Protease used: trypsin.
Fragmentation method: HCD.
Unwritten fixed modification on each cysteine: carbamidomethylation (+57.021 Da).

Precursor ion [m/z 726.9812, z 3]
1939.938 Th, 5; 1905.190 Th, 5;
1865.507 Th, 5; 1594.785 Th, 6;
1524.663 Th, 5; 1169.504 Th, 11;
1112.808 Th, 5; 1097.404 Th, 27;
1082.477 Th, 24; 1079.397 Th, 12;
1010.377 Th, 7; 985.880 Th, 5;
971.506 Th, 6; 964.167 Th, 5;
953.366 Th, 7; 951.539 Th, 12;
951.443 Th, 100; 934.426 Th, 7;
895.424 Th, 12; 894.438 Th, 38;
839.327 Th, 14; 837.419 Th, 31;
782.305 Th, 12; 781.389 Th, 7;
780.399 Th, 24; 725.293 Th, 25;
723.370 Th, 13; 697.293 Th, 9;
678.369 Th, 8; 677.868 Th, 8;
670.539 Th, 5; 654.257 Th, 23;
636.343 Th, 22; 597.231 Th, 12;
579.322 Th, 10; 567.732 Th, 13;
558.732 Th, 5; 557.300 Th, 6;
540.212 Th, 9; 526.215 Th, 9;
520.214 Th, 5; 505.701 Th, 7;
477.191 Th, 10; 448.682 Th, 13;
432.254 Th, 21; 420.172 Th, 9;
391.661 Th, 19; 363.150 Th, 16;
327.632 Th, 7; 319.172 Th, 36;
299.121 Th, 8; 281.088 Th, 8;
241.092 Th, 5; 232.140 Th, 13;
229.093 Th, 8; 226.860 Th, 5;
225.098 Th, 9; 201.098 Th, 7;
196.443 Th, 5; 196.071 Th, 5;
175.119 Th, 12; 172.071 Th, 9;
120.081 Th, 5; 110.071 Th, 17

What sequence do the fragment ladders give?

Charge 3+ and m/z 726.9812 put the neutral mass of the precursor at 2177.922 Da.

y ladder, starting at 19.018 for water plus a proton, read from the C-terminus:
y1 175.119: +156.101 = R
y2 232.140: +57.021 = G
y3 319.172: +87.032 = S
y4 432.254: +113.082 = L/I
y5 579.322: +147.068 = F
y6 636.343: +57.021 = G
y7 723.370: +87.027 = S
y8 780.399: +57.029 = G
y9 837.419: +57.020 = G
y10 894.438: +57.019 = G
From the final y ion to the full peptide (MH+): 1284.49 = an unresolved gap

The b series goes from the N-terminus, and its starting value is a proton (1.007):
b2 225.098: +224.091 = a gap that may be H + S (this step gives no order)
b? 540.212: +315.114 = a gap that may be E + W (this step gives no order)
b? 597.231: +57.019 = G
b? 654.257: +57.026 = G
b? 725.293: +71.036 = A
b? 782.305: +57.012 = G
b? 839.327: +57.022 = G
b? 953.366: +114.039 = tentatively N, or G + G

The complement of y 894.438 lies 332.13 from b 953.366: an unresolved gap

That gives [gap 224.091][gap 315.114]GGAGG[gap 114.039][gap 332.13]GGGSGFLSGR; these steps do not settle the rest. L = Leu or Ile.

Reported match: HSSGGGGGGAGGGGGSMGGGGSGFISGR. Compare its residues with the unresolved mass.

224.091: HS, 224.091 by calculation
315.114: SGGGG, 315.118 by calculation
114.039: GG, 114.043 by calculation
332.13: GSMG, 332.115 by calculation
Calculated mass 2177.926 Da; observed 2177.922 Da.

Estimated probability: 0.99
Peak annotations:
m/z 110.07: imm H
m/z 120.08: imm F
m/z 172.07: int. GGG
m/z 175.12: y1
m/z 225.10: b2
m/z 229.09: int. GGGG
m/z 232.14: y2
m/z 299.12: b8^2
m/z 319.17: y3
m/z 327.63: b9^2
m/z 363.15: b10^2
m/z 391.66: b11^2
m/z 420.17: b12^2
m/z 432.25: y4
m/z 448.68: b13^2
m/z 477.19: b14^2
m/z 505.70: b15^2
m/z 540.21: b7
m/z 579.32: y5
m/z 597.23: b8
m/z 636.34: y6
m/z 654.26: b9
m/z 697.29: a10
m/z 723.37: y7
m/z 725.29: b10
m/z 780.40: y8
m/z 782.31: b11
m/z 837.42: y9
m/z 839.33: b12
m/z 894.44: y10
m/z 953.37: b14